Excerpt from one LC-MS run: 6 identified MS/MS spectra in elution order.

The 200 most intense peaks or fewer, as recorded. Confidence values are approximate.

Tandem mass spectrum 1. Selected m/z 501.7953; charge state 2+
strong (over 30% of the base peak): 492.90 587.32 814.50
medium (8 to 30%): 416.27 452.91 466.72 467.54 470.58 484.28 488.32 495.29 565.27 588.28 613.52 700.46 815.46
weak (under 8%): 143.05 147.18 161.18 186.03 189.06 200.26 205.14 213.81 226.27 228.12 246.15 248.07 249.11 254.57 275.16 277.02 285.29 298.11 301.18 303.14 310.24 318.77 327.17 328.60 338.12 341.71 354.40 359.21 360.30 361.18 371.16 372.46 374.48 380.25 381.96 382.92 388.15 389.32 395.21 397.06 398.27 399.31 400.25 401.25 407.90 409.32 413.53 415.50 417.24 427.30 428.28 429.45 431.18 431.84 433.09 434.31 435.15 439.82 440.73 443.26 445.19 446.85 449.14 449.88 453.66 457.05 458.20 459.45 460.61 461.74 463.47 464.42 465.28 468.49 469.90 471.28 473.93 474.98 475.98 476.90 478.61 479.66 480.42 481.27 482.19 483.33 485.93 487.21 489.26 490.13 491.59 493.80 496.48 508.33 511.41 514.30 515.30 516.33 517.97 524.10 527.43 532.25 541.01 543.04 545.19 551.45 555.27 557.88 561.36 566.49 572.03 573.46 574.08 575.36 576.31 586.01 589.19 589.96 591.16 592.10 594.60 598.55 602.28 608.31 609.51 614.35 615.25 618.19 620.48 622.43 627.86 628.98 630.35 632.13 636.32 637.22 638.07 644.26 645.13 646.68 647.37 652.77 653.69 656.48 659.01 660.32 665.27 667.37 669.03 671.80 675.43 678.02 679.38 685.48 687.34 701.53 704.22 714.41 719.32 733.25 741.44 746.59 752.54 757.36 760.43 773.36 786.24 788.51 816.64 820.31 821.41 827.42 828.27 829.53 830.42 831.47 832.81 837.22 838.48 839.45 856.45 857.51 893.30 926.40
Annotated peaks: 246.15 y2, 359.21 y3, 488.32 y4, 587.32 y5, 700.46 y6, 814.50 y7, 189.06 b2, 303.14 b3, 416.27 b4, 515.30 b5, 644.26 b6, 757.36 b7, 856.45 b8, 228.12 y2-H2O, 471.28 y4-NH3, 398.27 b4-H2O, 492.90 prec-H2O++, 360.30 y3 iso1, 417.24 b4 iso1, 489.26 y4 iso1, 516.33 b5 iso1, 588.28 y5 iso1, 645.13 b6 iso1, 701.53 y6 iso1, 815.46 y7 iso1, 857.51 b8 iso1
Top candidate: STNLVEIVK - 99%
Precursor mass error: +0.3 ppm; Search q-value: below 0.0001; Order not fixed by the main ion series: S1-T2

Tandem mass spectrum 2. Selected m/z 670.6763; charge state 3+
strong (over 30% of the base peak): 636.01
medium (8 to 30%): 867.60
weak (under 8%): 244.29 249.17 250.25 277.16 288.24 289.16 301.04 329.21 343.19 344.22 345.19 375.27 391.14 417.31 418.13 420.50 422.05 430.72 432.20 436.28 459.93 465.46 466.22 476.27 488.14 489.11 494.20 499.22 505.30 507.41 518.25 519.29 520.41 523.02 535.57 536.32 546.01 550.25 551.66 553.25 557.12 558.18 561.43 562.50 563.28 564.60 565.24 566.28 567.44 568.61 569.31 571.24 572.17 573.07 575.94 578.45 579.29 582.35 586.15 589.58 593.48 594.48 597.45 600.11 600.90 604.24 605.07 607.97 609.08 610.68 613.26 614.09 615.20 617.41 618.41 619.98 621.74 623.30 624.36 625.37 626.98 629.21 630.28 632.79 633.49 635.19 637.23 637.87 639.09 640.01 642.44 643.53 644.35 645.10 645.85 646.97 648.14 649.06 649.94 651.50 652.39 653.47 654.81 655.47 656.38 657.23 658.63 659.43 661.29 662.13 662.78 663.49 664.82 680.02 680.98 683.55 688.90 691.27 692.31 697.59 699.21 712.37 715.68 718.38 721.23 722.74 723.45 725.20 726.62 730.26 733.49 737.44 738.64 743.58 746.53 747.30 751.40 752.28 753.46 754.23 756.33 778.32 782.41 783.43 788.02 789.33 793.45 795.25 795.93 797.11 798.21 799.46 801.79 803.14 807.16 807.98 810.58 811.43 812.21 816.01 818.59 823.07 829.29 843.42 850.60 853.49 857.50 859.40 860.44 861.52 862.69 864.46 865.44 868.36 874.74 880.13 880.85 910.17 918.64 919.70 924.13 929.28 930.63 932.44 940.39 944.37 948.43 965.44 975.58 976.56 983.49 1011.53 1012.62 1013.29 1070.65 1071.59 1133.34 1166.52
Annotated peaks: 518.25 y4, 617.41 y5, 746.53 y6, 680.02 y11++, 753.46 y12++, 810.58 y13++, 867.60 y14++, 652.39 b5, 519.29 y4 iso1
Top candidate: YLNNFC[Carbamidomethyl]KPINEVTEIR - 99%
Precursor mass error: +1.5 ppm; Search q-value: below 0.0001; Order not fixed by the main ion series: Y1-L2, C6-N10, T13-R16

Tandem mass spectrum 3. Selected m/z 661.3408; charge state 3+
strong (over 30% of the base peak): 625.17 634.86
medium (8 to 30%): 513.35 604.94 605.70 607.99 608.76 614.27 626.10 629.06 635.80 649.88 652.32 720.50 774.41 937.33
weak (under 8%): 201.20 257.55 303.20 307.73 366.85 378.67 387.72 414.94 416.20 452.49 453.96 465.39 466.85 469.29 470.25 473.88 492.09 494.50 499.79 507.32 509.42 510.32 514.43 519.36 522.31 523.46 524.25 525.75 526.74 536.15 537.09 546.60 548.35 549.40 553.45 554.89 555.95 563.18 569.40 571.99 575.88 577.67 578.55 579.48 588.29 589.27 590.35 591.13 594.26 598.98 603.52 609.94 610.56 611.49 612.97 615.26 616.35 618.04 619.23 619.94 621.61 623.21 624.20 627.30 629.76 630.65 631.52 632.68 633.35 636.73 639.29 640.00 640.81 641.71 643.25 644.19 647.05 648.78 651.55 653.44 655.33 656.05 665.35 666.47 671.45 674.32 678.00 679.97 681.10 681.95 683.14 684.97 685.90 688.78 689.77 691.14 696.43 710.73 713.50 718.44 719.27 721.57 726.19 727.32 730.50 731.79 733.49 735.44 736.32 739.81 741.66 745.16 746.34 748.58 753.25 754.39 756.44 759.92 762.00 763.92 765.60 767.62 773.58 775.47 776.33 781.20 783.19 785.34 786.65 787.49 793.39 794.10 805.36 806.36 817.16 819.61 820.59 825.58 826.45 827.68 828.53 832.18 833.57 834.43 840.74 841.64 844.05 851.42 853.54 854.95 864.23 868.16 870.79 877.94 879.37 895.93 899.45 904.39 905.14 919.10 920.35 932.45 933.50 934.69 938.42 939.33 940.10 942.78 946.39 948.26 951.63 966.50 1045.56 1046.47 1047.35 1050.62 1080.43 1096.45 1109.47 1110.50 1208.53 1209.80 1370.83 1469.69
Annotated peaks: 513.35 y4, 614.27 y5, 774.41 y6, 387.72 y6++, 937.33 y7, 525.75 y8++, 619.23 b5, 932.45 b8, 466.85 b8++, 1045.56 b9, 523.46 b9++, 604.94 b10++, 684.97 b11++, 735.44 b12++, 514.43 y4 iso1, 615.26 y5 iso1, 775.47 y6 iso1, 938.42 y7 iso1, 1046.47 b9 iso1
Top candidate: FKDIDVDVLYC[Carbamidomethyl]TPLQR - 99%
Precursor mass error: +1.3 ppm; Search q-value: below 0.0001; Order not fixed by the main ion series: F1-D5, V6-V8, P13-R16

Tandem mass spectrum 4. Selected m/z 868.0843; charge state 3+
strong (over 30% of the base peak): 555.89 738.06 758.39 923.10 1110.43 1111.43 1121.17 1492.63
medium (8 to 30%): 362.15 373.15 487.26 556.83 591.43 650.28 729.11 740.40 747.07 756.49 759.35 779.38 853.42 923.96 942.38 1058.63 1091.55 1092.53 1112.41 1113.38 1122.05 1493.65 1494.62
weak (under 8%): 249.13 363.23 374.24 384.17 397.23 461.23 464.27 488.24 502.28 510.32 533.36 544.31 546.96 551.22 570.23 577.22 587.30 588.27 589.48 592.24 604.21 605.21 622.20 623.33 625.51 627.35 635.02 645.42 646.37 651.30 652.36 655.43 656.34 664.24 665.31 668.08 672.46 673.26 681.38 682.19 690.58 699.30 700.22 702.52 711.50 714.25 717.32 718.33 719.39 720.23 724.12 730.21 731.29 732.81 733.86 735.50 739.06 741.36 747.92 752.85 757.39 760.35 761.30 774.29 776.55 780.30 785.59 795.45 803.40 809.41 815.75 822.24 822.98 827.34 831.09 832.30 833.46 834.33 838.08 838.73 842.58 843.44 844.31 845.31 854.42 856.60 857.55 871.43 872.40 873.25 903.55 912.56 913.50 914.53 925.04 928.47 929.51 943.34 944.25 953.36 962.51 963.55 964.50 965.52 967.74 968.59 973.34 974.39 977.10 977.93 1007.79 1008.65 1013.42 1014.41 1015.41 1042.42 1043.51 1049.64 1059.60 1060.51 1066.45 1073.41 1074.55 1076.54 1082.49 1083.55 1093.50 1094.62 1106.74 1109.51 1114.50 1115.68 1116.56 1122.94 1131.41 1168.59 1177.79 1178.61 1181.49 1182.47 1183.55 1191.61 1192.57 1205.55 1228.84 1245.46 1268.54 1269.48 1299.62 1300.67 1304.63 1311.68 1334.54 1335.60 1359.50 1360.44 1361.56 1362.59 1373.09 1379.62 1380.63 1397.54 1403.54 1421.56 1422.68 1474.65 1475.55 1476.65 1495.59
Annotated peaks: 373.15 y3, 487.26 y4, 650.28 y5, 779.38 y6, 942.38 y7, 1013.42 y8, 1110.43 y9, 555.89 y9++, 1181.49 y10, 591.43 y10++, 1268.54 y11, 699.30 y12++, 756.49 y13++, 923.10 y16++, 1121.17 y20++, 362.15 b3, 588.27 b5, 758.39 b7, 871.43 b8, 928.47 b9, 1091.55 b10, 1205.55 b11, 1334.54 b12, 1492.63 b14, 747.07 b14++, 1058.63 b19++, 740.40 b7-H2O, 853.42 b8-H2O, 1474.65 b14-H2O, 738.06 b14-H2O++, 363.23 b3 iso1, 374.24 y3 iso1, 488.24 y4 iso1, 651.30 y5 iso1, 741.36 b7-H2O iso1, 759.35 b7 iso1, 780.30 y6 iso1, 854.42 b8-H2O iso1, 872.40 b8 iso1, 929.51 b9 iso1, 943.34 y7 iso1, 1014.41 y8 iso1, 1092.53 b10 iso1, 1111.43 y9 iso1, 1182.47 y10 iso1, 1269.48 y11 iso1, 1335.60 b12 iso1, 1493.65 b14 iso1
Top candidate: TFLPEGLIGYNESAPAYEYNPEK - 99%
Precursor mass error: +1.4 ppm; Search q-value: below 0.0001; Order not fixed by the main ion series: T1-L3, P4-E5, G6-L7, P21-K23

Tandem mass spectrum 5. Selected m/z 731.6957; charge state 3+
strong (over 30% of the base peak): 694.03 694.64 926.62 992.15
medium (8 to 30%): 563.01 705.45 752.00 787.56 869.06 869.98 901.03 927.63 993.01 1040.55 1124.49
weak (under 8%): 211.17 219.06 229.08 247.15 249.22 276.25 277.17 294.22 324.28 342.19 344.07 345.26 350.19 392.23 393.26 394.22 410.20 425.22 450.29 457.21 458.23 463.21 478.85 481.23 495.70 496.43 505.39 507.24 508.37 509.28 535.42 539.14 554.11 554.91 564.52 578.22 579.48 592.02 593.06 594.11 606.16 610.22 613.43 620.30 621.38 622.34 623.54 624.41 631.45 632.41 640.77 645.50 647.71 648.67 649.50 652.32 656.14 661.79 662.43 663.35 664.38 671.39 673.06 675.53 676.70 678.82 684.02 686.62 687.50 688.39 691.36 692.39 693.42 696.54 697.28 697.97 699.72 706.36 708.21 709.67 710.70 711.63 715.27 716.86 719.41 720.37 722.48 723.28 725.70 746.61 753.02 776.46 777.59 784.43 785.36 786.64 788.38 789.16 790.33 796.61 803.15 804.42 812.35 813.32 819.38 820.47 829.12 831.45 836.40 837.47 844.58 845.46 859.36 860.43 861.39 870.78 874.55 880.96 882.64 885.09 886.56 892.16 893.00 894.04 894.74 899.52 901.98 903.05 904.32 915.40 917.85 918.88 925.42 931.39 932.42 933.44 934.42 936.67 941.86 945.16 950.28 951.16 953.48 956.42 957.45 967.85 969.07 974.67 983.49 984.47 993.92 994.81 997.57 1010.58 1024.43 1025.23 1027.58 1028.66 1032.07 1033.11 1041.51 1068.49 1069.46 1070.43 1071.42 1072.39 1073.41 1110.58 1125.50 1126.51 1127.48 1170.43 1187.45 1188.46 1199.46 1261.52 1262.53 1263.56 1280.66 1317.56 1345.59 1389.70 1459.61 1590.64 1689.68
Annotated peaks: 294.22 y2, 393.26 y3, 784.43 y6, 1124.49 y9, 563.01 y9++, 1261.52 y10, 631.45 y10++, 752.00 y12++, 787.56 y13++, 869.06 y14++, 926.62 y15++, 992.15 y16++, 661.79 y16+++, 1040.55 y17++, 694.03 y17+++, 457.21 b4, 691.36 b6, 932.42 b8, 1069.46 b9, 705.45 b12++, 901.03 b15++, 394.22 y3 iso1, 458.23 b4 iso1, 933.44 b8 iso1, 1070.43 b9 iso1, 1125.50 y9 iso1, 1262.53 y10 iso1
Top candidate: LPMDYALQHPQDYLDVFK - 99%
Precursor mass error: +1.8 ppm; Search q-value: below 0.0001; Order not fixed by the main ion series: L7-Q8, P10-D12, Y13-D15, F17-K18

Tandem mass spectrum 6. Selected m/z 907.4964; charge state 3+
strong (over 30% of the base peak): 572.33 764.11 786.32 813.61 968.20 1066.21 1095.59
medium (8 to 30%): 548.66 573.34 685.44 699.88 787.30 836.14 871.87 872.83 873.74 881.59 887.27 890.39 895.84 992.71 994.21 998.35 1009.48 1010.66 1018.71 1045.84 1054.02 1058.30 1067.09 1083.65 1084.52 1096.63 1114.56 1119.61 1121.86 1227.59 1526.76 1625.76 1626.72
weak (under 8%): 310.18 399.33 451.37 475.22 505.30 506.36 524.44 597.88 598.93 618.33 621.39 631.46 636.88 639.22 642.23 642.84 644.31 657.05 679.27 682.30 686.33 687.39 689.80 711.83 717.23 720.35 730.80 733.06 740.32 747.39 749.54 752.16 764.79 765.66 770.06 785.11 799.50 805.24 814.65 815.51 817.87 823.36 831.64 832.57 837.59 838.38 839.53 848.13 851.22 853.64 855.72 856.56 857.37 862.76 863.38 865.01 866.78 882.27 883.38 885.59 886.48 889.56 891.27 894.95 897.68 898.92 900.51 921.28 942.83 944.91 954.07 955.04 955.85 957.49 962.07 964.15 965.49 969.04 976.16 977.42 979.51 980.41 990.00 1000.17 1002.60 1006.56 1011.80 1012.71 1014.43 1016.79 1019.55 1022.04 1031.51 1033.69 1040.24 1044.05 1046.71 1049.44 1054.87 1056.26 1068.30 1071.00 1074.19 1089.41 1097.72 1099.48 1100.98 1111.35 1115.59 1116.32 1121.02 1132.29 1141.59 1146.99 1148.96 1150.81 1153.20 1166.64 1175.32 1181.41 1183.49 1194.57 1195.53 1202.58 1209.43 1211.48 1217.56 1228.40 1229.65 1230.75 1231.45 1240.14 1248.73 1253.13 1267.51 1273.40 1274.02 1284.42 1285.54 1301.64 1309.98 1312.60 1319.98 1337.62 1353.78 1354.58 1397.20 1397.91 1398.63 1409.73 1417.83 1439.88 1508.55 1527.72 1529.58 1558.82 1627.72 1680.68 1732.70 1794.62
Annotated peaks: 475.22 y5, 572.33 y6, 685.44 y7, 786.32 y8, 1095.59 y11, 1227.59 b11, 1526.76 b14, 764.11 b14++, 1625.76 b15, 813.61 b15++, 968.20 b18++, 1018.71 b19++, 740.32 b7-H2O, 1009.48 b19-H2O++, 1066.21 b20-H2O++, 1114.56 b10 or b21-H2O++, 573.34 y6 iso1, 686.33 y7 iso1, 787.30 y8 iso1, 1096.63 y11 iso1, 1228.40 b11 iso1, 1527.72 b14 iso1, 1626.72 b15 iso1
Top candidate: LGLDEETQDILGIEVPLVTIPVSGGR - 99%
Precursor mass error: +1.1 ppm; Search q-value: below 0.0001; Order not fixed by the main ion series: L1-L11, G12-E14, P16-V18, V22-R26

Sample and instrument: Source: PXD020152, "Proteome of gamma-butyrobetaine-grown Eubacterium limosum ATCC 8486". The sample was sourced from Eubacterium limosum. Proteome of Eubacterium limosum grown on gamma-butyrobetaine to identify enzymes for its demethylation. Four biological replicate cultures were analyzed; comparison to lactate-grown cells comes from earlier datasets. Proteins were cut into peptides with trypsin. Note that the instrument was Orbitrap Fusion. Fragment m/z values are accurate only to about 0.5.